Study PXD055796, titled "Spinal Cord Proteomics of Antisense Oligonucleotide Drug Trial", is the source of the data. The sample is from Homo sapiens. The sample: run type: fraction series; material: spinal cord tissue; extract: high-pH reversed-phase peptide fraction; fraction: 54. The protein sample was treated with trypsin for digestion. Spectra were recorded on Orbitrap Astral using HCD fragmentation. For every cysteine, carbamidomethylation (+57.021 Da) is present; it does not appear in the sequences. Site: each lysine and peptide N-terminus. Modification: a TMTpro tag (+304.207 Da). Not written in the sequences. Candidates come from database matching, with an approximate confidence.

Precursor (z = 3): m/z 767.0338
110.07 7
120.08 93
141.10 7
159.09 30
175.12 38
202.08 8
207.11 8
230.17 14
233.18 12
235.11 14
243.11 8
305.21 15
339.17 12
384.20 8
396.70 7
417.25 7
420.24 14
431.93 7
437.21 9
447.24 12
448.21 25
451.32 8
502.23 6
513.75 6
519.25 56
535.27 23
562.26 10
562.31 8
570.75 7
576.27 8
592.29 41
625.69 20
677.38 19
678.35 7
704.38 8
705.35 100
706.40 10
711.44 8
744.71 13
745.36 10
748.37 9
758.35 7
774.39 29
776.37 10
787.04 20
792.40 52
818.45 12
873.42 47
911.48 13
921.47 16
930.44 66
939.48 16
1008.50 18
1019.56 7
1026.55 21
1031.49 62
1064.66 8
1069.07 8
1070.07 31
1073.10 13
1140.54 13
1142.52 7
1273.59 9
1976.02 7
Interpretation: DDGISFSNQTGPAWAGSER
Estimated confidence: 0.99
Modified residues: only the fixed ones
Molecular formula: C92[13C]7H148N26[15N]2O35
Precursor error: -1.8 ppm
Cleavages seen: 14 of 18
Protein match: Eukaryotic translation initiation factor 2 subunit 2 (EIF2S2, P20042)
Position in protein: 154-172
Protein's organism: Homo sapiens
Neutral mass: 2298.080 Da
Order not shown by the fragments: I4-S5, A13-W14, G16-E18
Peak assignments:
ion	m/z
y1	175.12
y4	448.21
y5	519.25
y7	776.37
y8	873.42
y8^2	437.21
y9	930.44
y10	1031.49
y12	1273.59
b1	420.24
b2	535.27
b3	592.29
b5	792.40
b6	939.48
b8	1140.54
y5-17	502.23
y7-18	758.35
y11-17	1142.52
b5-18	774.39
b6-18	921.47
b7-18	1008.50
a6	911.48
int. SN	202.08
int. SF-28	207.11
int. SF	235.11
int. NQ	243.11
imm F	120.08
imm W	159.09
whole tag	305.21